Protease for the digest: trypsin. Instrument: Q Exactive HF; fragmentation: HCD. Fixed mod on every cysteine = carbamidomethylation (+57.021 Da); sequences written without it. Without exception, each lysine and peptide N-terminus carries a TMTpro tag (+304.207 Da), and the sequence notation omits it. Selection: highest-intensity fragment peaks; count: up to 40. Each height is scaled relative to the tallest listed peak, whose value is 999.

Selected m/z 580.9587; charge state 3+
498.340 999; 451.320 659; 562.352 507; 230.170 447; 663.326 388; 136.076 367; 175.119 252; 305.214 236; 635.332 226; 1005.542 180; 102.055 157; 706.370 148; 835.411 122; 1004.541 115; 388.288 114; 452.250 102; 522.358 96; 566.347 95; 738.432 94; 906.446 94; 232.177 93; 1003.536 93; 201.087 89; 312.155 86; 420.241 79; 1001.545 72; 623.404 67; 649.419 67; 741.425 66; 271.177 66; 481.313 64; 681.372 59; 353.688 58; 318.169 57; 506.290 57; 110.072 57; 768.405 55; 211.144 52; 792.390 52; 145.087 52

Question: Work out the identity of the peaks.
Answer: 451.320 (y(1)) | 566.347 (y(2)) | 681.372 (y(3)) | 768.405 (y(4)) | 452.250 (b(1)) | 792.390 (b(5)-H2O) | 136.076 (Imm-Y) | 305.214 (cleaved tag)

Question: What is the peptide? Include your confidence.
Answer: M[Oxidation]VDGSYSDDK
Probability correct: 0.99
Further peaks fit a co-eluting peptide: SNEAEAVDTAK/3 at m/z 581.65, with 506.290 (b(2)) | 522.358 (y(2)) | 623.404 (y(3)) | 635.332 (b(3)) | 706.370 (b(4)) | 738.432 (y(4)) | 835.411 (b(5)) | 906.446 (b(6))